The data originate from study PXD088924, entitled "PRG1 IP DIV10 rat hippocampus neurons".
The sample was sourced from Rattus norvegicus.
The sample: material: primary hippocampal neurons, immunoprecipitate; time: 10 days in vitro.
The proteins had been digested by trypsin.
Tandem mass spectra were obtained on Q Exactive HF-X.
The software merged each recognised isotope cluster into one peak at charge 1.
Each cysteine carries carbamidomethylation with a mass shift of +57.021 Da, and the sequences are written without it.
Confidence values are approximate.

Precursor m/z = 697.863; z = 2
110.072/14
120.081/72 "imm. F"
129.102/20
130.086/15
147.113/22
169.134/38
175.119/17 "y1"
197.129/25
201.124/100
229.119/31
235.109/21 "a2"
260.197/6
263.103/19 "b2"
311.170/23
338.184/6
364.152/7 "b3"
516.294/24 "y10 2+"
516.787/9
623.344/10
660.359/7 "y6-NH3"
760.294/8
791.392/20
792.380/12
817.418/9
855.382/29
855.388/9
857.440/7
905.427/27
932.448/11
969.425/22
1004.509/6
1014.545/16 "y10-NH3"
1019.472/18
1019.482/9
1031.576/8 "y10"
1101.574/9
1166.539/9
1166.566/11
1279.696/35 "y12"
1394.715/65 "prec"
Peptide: DFTPSGIAGAFRR
Assignment confidence: probable, 90%
Other contenders: none in contention
Modified residues: none | Formula: C62H95N19O18 | Calculated mass: 1393.7102 Da | Intensity explained: 35% | Precursor neutral mass: 1393.711 Da